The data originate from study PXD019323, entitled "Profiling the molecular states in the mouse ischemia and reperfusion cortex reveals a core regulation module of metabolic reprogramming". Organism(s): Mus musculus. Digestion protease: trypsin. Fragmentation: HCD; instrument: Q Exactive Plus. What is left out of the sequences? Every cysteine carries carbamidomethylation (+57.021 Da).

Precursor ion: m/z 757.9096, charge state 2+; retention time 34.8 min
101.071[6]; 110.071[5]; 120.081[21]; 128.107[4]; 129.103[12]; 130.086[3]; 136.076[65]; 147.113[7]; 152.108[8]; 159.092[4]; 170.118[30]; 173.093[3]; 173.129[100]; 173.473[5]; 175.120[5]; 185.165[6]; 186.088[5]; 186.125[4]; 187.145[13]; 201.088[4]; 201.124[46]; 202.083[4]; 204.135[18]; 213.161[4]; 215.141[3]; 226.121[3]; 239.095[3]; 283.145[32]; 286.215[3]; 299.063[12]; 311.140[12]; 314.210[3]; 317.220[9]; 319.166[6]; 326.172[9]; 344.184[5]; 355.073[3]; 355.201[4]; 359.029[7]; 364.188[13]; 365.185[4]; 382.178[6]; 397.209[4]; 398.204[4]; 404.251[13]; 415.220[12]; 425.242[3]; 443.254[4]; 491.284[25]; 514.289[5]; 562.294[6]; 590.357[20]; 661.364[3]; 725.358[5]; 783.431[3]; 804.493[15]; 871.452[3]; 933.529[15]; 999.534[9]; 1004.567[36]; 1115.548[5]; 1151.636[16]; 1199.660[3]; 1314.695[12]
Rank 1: TVYFAEK[hydroxyisobutyryl]VSSLGK (prob. 0.90)
Formula: C70H111N15O22
Monoisotopic mass: 1513.8028 Da
Mass error: +1.2 ppm
Explained intensity: 75%
Bond coverage: 11 of 12
Neutral mass: 1513.805 Da
What each peak is:
| m/z | ion |
|---|---|
| 147.11 | y1 |
| 204.14 | y2 |
| 317.22 | y3 |
| 404.25 | y4 |
| 491.28 | y5 |
| 590.36 | y6 |
| 804.49 | y7 |
| 933.53 | y8 |
| 1004.57 | y9 |
| 1151.64 | y10 |
| 1314.70 | y11 |
| 201.12 | b2 |
| 364.19 | b3 |
| 129.10 | y1-18 |
| 130.09 | y1-17 |
| 186.13 | y2-18 |
| 173.13 | a2 |
| 173.09 | internal AE-28 |
| 201.09 | internal AE |
| 283.15 | internal YF-28 |
| 286.22 | internal K[hydroxyisobutyryl]V-28 |
| 311.14 | internal YF |
| 314.21 | internal K[hydroxyisobutyryl]V |
| 326.17 | internal EK[hydroxyisobutyryl]-18 |
| 344.18 | internal EK[hydroxyisobutyryl] |
| 382.18 | internal YFA |
| 397.21 | internal AEK[hydroxyisobutyryl]-18 |
| 415.22 | internal AEK[hydroxyisobutyryl] |
| 425.24 | internal EK[hydroxyisobutyryl]V-18 |
| 443.25 | internal EK[hydroxyisobutyryl]V |
| 514.29 | internal AEK[hydroxyisobutyryl]V |
| 120.08 | immonium F |
| 136.08 | immonium Y |